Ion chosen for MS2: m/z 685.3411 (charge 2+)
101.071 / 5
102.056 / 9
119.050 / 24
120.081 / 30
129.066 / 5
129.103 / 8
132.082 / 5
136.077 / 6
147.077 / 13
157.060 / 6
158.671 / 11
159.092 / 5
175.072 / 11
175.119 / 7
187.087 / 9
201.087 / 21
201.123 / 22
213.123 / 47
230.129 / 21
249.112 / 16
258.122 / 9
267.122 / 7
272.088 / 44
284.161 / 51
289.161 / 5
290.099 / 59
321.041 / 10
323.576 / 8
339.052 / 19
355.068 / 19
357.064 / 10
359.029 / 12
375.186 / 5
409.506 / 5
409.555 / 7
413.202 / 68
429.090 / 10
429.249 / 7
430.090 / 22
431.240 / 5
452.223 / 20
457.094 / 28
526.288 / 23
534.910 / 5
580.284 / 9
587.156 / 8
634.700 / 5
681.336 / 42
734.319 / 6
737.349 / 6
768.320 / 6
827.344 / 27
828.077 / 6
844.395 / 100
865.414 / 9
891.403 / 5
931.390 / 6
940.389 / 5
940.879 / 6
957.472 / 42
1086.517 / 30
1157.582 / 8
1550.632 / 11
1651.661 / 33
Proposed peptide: [Acetyl]-AVAELYTQYNR
Reliability: 0.99
Alternatives: -
Monoisotopic mass: 1368.6674 Da
Explained intensity: 44%
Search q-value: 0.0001
From protein: Unconventional myosin-Vc (MYO5C, Q9NQX4)
Protein positions: 2-12
Observed mass: 1368.668 Da
Marked peaks: 101.071: immonium Q; 102.056: immonium E; 136.077: immonium Y; 175.119: y1+; 201.087: internal AE; 213.123: b2+; 284.161: b3+; 289.161: y2+; 413.202: b4+; 452.223: y3+; 526.288: b5+; 580.284: y4+; 681.336: y5+; 844.395: y6+; 957.472: y7+; 1086.517: y8+

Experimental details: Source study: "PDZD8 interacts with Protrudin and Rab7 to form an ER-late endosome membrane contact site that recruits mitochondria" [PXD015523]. Origin (species): Homo sapiens. Experimental condition: strain: HCT116; material: cells; treatment: DSP crosslinking; extract: immunoprecipitation, on-bead tryptic digest. Protease: trypsin. MS/MS acquired on Q Exactive Plus. These are deconvoluted peaks, so an ion of higher charge, the precursor included, can appear at its 1+ m/z.